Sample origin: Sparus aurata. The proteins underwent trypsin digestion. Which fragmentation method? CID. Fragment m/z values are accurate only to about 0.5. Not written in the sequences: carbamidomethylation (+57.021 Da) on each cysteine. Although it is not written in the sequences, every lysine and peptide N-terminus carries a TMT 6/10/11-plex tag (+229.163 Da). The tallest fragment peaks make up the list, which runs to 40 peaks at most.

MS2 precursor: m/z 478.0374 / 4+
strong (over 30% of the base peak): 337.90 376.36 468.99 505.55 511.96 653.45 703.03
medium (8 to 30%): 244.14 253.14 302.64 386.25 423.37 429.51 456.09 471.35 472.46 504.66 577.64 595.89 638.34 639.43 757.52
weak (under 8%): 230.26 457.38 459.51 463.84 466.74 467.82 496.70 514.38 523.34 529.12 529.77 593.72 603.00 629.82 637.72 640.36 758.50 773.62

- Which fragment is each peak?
  y1+ at 376.36, y2++ at 253.14, y3++ at 302.64, b3++ at 386.25, b5++ at 457.38, b7++ at 514.38, b8++ at 595.89, b9++ at 653.45, b10++ at 703.03, y2+ or b7-H2O++ at 505.55

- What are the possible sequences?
  KALAAGGYDVEK [99%]

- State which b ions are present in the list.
  b3, b5, b7, b8, b9 and b10.

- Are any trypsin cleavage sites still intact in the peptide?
  1 (after K1).

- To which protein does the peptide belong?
  Histone H1 (A0A671WRX3), residues 59 to 70 (shared; other genes: 2).